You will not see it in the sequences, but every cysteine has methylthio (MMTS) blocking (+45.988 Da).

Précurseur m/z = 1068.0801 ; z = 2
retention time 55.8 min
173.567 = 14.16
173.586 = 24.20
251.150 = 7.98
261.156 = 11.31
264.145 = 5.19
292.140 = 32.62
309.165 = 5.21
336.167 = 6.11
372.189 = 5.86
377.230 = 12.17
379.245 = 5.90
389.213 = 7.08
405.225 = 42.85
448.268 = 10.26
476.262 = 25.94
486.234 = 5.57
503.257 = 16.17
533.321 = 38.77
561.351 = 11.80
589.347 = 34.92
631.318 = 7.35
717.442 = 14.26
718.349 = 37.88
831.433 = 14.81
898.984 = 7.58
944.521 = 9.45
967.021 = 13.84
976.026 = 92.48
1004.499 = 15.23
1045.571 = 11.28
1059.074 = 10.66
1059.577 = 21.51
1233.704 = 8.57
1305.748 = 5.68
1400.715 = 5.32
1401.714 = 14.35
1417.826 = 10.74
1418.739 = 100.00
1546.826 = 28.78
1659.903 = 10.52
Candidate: ALPGHLKPFETLLSQNQGGK
Match confidence: firm
Alternatives: none
Precursor mass error: -3.7 ppm; Bonds covered: 13 of 19; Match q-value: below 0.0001; Measured neutral mass: 2134.146 Da; Stretches of unproven order: A1-L2, P3-G4, P8-E10, G18-K20
Labelled peaks: internal HL 251.150, y3 261.156, internal PGH 292.140, y4-NH3 372.189, internal HLK 379.245, y4 389.213, internal LPGH 405.225, a5 448.268, b5 476.262, y5-NH3 486.234, y5 503.257, internal PGHLK 533.321, a6 561.351, b6 589.347, y6 631.318, b7 717.442, y7 718.349, y8 831.433, y16++ 898.984, y9 944.521, y18-H2O++ 967.021, y18++ 976.026, y10 1045.571, precursor-H2O++ 1059.074, precursor-NH3++ 1059.577, y13-H2O 1400.715, y13-NH3 1401.714, b13 1417.826, y13 1418.739, y14 1546.826, y15 1659.903

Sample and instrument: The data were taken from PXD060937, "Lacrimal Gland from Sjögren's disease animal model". The sample is from Mus musculus. The study compares the lacrimal gland proteome of a mouse model of Sjögren's disease and aqueous-deficient dry eye with wild-type control mice. Lacrimal glands from 38-week-old male NOD-derived NOR/LtJ mice and age- and sex-matched BALB/c controls were analysed by label-free quantitative proteomics. Conditions of this sample: material: lacrimal gland; strain: BALB/c; health: healthy control; time: 38 weeks of age; extract: urea lysate, S-Trap tryptic digest. The digest was prepared with trypsin. Peptides were fragmented with HCD and the spectra were recorded on Orbitrap Fusion ETD.